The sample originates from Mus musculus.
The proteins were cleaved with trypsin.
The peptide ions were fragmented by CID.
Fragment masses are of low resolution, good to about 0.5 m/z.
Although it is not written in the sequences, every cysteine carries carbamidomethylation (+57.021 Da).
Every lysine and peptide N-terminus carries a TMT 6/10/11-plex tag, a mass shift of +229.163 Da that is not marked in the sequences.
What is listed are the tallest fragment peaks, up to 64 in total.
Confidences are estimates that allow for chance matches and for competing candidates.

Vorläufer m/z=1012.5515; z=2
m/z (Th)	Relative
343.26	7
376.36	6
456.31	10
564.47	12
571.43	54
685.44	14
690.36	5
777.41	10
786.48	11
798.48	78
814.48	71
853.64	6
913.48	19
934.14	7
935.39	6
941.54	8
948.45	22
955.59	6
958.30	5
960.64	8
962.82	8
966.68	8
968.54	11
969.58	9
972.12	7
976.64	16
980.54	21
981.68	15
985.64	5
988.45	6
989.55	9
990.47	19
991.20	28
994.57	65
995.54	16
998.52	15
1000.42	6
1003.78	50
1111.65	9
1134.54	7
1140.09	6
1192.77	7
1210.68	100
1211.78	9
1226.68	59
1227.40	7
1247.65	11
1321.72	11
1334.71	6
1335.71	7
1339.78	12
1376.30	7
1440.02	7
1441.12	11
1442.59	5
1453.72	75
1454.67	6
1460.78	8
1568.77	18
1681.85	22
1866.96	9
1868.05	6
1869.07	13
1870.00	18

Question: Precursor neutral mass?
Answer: 2023.088 Da. Working: subtract the proton mass 1.00728 from the m/z, then multiply by 2.

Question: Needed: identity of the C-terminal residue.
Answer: Lysine [K].

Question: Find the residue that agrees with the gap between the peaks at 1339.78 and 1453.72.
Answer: It works out to 113.94, which fits asparagine (N) (residue mass 114.04).

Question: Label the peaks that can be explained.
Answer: y1 = 376.36 | y3 = 564.47 | y5 = 798.48 | y6 = 913.48 | y9 = 1210.68 | y10 = 1339.78 | y11 = 1453.72 | y12 = 1568.77 | y13 = 1681.85 | b1 = 343.26 | b2 = 456.31 | b3 = 571.43 | b4 = 685.44 | b5 = 814.48 | b7 = 998.52 | b8 = 1111.65 | b9 = 1226.68 | b11 = 1460.78 | y9-H2O = 1192.77 | y10-H2O = 1321.72 | b7-H2O = 980.54 | a5 = 786.48 | p-H2O 2+ = 1003.78 | b7-H2O M+1 = 981.68 | y9 M+1 = 1211.78 | y11 M+1 = 1454.67

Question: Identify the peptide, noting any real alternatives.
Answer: IIDNEPSIDSFSTK, probability 99%

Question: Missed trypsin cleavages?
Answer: There are none.

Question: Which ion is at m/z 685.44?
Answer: m/z 685.44 is due to b4, that is, the first 4 residues (IIDN), charge 1+.